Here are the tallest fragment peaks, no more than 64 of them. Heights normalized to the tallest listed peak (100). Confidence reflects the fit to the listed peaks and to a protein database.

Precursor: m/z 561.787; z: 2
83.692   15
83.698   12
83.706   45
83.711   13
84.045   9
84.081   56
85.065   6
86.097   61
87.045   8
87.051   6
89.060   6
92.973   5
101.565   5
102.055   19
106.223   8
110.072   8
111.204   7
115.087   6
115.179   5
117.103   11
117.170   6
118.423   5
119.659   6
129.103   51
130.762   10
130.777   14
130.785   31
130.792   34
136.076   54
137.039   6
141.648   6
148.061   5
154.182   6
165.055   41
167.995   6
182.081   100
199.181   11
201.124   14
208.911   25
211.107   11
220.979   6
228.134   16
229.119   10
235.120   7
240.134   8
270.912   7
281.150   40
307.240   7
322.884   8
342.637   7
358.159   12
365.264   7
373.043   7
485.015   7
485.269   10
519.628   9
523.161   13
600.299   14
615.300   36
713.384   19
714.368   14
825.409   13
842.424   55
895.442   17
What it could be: {"VQKEDIEVY": "confident"}
Modifications: none; Chemical formula: C50H79N11O18; Theoretical neutral mass: 1121.5605 Da; Matched intensity: 45%; Precursor neutral mass: 1121.559 Da; Stretches of unproven order: V1-Q2, K3-E4
Peak identities: 182.081 = y1, 281.150 = y2, 895.442 = y7, 228.134 = b2, 485.269 = b4, 600.299 = b5, 713.384 = b6, 842.424 = b7, 211.107 = b2-17, 358.159 = internal-EDI, 84.045 = immonium E-18, 84.081 = immonium K-17, 86.097 = immonium L/I, 102.055 = immonium E, 136.076 = immonium Y

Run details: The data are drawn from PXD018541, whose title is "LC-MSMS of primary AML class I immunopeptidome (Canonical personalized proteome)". Source organism: Homo sapiens. Conditions of this sample: material: leukemic blasts; clinical group: acute myeloid leukemia; extract: MHC class I peptides. No protease was used to prepare these peptides. Instrument | Q Exactive HF.